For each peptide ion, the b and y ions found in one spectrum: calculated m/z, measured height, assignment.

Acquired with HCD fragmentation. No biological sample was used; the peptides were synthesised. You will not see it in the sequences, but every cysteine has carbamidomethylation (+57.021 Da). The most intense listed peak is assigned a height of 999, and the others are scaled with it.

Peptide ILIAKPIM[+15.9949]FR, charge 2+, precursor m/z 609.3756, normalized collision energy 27
[
pk 175.1190 50 = y1
pk 227.1754 689 = b2
pk 340.2595 290 = b3
pk 404.2309 120 = y6(2+)
pk 411.2966 130 = b4
pk 439.7495 100 = y7(2+)
pk 496.2915 490 = y8(2+)
pk 539.3915 30 = b5
pk 552.8336 260 = y9(2+)
pk 582.3068 20 = y4
pk 679.3596 999 = y5
pk 807.4545 230 = y6
pk 878.4917 410 = y7
pk 991.5757 230 = y8
]

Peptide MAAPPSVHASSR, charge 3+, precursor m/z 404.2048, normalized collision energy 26
[
pk 203.0849 150 = b2
pk 274.1220 60 = b3
pk 279.1432 30 = y5(2+)
pk 328.6774 10 = y6(2+)
pk 349.1830 20 = y3
pk 372.1934 20 = y7(2+)
pk 420.2201 50 = y4
pk 420.7198 290 = y8(2+)
pk 469.2462 999 = y9(2+)
pk 504.7647 80 = y10(2+)
pk 557.2791 90 = y5
pk 656.3475 20 = y6
pk 743.3795 50 = y7
pk 840.4323 290 = y8
pk 937.4850 20 = y9
]

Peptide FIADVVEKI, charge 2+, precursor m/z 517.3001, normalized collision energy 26
[
pk 132.1019 20 = y1
pk 260.1969 70 = y2
pk 261.1598 280 = b2
pk 332.1969 40 = b3
pk 389.2395 60 = y3
pk 443.7658 10 = y8(2+)
pk 447.2238 30 = b4
pk 488.3079 60 = y4
pk 546.2922 30 = b5
pk 587.3763 60 = y5
pk 645.3607 10 = b6
pk 702.4033 120 = y6
pk 773.4404 999 = y7
pk 886.5244 80 = y8
pk 902.4982 10 = b8
]

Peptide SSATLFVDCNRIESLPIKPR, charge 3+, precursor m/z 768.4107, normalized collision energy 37
[
pk 175.0713 120 = b2
pk 175.1190 130 = y1
pk 246.1084 50 = b3
pk 272.1717 140 = y2
pk 347.1561 120 = b4
pk 400.2667 60 = y3
pk 610.4035 220 = y5
pk 661.8988 60 = y11(2+)
pk 741.9141 440 = y12(2+)
pk 799.4276 340 = y13(2+)
pk 810.5196 110 = y7
pk 848.9618 539 = y14(2+)
pk 922.4960 999 = y15(2+)
pk 939.5622 80 = y8
pk 979.0380 350 = y16(2+)
pk 1029.5619 190 = y17(2+)
pk 1052.6462 60 = y9
pk 1065.0804 70 = y18(2+)
]

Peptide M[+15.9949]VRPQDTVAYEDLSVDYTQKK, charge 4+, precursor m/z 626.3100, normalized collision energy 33
[
pk 147.1128 383 = y1
pk 247.1111 96 = b2
pk 275.2078 192 = y2
pk 314.6654 55 = b5(2+)
pk 372.1789 301 = b6(2+)
pk 403.2122 137 = b3
pk 403.2664 110 = y3
pk 422.7027 424 = b7(2+)
pk 441.2400 96 = y7(2+)
pk 484.7560 137 = y8(2+)
pk 504.3140 233 = y4
pk 507.7555 110 = b9(2+)
pk 541.2980 233 = y9(2+)
pk 589.2872 68 = b10(2+)
pk 598.8115 164 = y10(2+)
pk 628.3235 137 = b5
pk 663.3328 410 = y11(2+)
pk 667.3774 438 = y5
pk 743.3505 520 = b6
pk 744.8644 452 = y12(2+)
pk 780.3831 766 = y13(2+)
pk 782.4043 862 = y6
pk 829.9172 123 = y14(2+)
pk 844.3982 794 = b7
pk 880.4411 68 = y15(2+)
pk 881.4727 410 = y7
pk 943.4666 287 = b8
pk 968.5048 999 = y8
pk 1014.5037 233 = b9
pk 1081.5887 219 = y9
pk 1196.6157 329 = y10
pk 1325.6583 150 = y11
]

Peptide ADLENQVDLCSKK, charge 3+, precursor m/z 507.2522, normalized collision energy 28
[
pk 147.1128 40 = y1
pk 187.0713 240 = b2
pk 275.2078 20 = y2
pk 300.1554 50 = b3
pk 318.1809 30 = y5(2+)
pk 362.2398 40 = y3
pk 375.6944 20 = y6(2+)
pk 425.2286 30 = y7(2+)
pk 429.1980 20 = b4
pk 489.2579 40 = y8(2+)
pk 522.2704 80 = y4
pk 546.2793 440 = y9(2+)
pk 610.8006 519 = y10(2+)
pk 635.3545 120 = y5
pk 667.3427 999 = y11(2+)
pk 671.2995 30 = b6
pk 724.8561 519 = y12(2+)
pk 750.3815 310 = y6
pk 849.4499 200 = y7
pk 977.5084 50 = y8
pk 1091.5514 80 = y9
pk 1220.5940 20 = y10
]

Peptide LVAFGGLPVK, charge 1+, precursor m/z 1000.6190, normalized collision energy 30
[
pk 147.1128 180 = y1
pk 213.1598 70 = b2
pk 246.1812 60 = y2
pk 284.1969 110 = b3
pk 343.2340 999 = y3
pk 456.3181 130 = y4
pk 488.2867 60 = b5
pk 513.3395 90 = y5
pk 545.3082 240 = b6
pk 570.3610 160 = y6
pk 658.3923 200 = b7
pk 717.4294 150 = y7
pk 788.4665 160 = y8
pk 854.5134 30 = b9
pk 887.5349 30 = y9
]